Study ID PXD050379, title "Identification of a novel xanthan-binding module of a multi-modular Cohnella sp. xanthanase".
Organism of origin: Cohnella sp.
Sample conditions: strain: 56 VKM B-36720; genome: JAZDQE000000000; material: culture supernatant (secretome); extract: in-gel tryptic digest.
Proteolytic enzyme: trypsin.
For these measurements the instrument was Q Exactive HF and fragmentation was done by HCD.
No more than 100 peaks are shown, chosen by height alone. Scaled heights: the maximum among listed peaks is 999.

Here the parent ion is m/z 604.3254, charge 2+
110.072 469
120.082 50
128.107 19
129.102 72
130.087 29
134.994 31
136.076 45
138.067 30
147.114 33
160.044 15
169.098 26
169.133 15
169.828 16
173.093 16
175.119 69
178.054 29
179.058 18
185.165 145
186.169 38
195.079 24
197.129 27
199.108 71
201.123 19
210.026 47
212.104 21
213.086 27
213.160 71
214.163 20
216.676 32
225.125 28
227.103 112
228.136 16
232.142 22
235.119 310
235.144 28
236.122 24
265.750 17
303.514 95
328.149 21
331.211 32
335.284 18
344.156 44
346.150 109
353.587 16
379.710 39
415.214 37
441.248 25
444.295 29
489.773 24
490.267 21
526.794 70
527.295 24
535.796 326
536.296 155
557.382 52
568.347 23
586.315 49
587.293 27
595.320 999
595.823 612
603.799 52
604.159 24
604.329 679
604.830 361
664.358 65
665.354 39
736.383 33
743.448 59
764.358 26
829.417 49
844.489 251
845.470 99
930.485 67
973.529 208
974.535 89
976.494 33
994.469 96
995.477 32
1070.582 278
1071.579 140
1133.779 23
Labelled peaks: 110.072 = imm(H); 175.119 = y1+; 185.165 = int IV-CO; 186.169 = int IV-CO iso1; 199.108 = int PE-CO; 213.160 = int IV; 214.163 = int IV iso1; 227.103 = int PE; 232.142 = y2+; 235.119 = b2+; 236.122 = b2+ iso1; 328.149 = int PET; 331.211 = y3+; 346.150 = b3-H2O+; 444.295 = y4+; 526.794 = y10-H2O++; 527.295 = y10-H2O++ iso1; 535.796 = y10++; 536.296 = y10++ iso1; 557.382 = y5+; 595.320 = p-H2O++; 595.823 = p-H2O++ iso1; 604.329 = p++; 604.830 = p++ iso1; 743.448 = y7+; 764.358 = b7+; 844.489 = y8+; 973.529 = y9+; 974.535 = y9+ iso1; 976.494 = b9+; 1070.582 = y10+; 1071.579 = y10+ iso1
Candidates, best first:
1. HPETGEIIVGR 0.99
PTMs: none
Calculated mass: 1206.6357 Da
Matched intensity: 77%
Neutral mass: 1206.636 Da